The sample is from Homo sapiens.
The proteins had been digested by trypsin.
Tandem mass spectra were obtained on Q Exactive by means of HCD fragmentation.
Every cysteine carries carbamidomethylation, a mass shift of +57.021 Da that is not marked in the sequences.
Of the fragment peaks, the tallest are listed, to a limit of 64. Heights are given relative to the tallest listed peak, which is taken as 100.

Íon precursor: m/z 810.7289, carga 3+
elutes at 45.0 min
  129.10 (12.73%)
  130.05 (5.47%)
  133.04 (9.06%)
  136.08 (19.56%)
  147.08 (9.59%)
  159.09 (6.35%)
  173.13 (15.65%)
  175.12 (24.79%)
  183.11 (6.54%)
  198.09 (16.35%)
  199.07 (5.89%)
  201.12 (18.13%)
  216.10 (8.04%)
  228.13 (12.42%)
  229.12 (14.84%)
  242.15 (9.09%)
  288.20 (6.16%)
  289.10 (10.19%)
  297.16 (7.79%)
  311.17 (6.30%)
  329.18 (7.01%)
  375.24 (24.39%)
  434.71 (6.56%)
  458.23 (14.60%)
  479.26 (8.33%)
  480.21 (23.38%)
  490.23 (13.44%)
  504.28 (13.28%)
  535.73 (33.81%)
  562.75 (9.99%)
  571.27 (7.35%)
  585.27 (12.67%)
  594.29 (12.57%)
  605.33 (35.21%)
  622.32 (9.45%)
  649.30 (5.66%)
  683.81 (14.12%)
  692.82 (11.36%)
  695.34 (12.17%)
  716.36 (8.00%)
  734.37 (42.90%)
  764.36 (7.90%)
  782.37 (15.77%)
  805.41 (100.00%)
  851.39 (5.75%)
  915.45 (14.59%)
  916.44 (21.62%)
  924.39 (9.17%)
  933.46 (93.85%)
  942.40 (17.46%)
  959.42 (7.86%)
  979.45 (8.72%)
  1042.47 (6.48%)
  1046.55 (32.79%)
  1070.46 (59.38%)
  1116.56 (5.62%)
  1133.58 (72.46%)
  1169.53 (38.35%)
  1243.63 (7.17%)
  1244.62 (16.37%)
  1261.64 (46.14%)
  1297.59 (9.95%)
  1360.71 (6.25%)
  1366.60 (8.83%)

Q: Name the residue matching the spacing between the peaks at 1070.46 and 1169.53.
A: Here the gap is 99.07, a match for valine (V) with its residue mass of 99.07.

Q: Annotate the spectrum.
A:
* 175.12 = y(1) +R
* 288.20 = y(2) +L
* 375.24 = y(3) +S
* 504.28 = y(4) +E
* 605.33 = y(5) +T
* 734.37 = y(6) +E
* 805.41 = y(7) +A
* 933.46 = y(8) +Q
* 1046.55 = y(9) +L
* 1133.58 = y(10) +S
* 1261.64 = y(11) +Q
* 1360.71 = y(12) +V
* 229.12 = b(2) +VE
* 479.26 = b(4) +LH
* 594.29 = b(5) +N[+0.9840]
* 695.34 = b(6) +T
* 782.37 = b(7) +S
* 942.40 = b(8) +C
* 1070.46 = b(9) +Q
* 535.73 = b(9)²⁺
* 1169.53 = b(10) +V
* 585.27 = b(10)²⁺
* 1297.59 = b(11) +Q
* 649.30 = b(11)²⁺
* 692.82 = b(12)²⁺ +S
* 716.36 = y(6)-H2O
* 915.45 = y(8)-H2O
* 916.44 = y(8)-NH3
* 458.23 = y(8)-H2O²⁺
* 1116.56 = y(10)-NH3
* 1243.63 = y(11)-H2O
* 1244.62 = y(11)-NH3
* 622.32 = y(11)-H2O²⁺
* 764.36 = b(7)-H2O
* 924.39 = b(8)-H2O
* 1366.60 = b(12)-H2O
* 683.81 = b(12)-H2O²⁺
* 201.12 = a(2)
* 198.09 = int(QS-H2O)
* 216.10 = int(QS)
* 228.13 = int(QV)
* 242.15 = int(LQ)
* 289.10 = int(CQ)
* 311.17 = int(QSL-H2O)
* 329.18 = int(QSL)
* 133.04 = imm C(cam)

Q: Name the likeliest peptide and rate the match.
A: VELHN[+0.9840]TSCQVQSLQAETESLR, 98%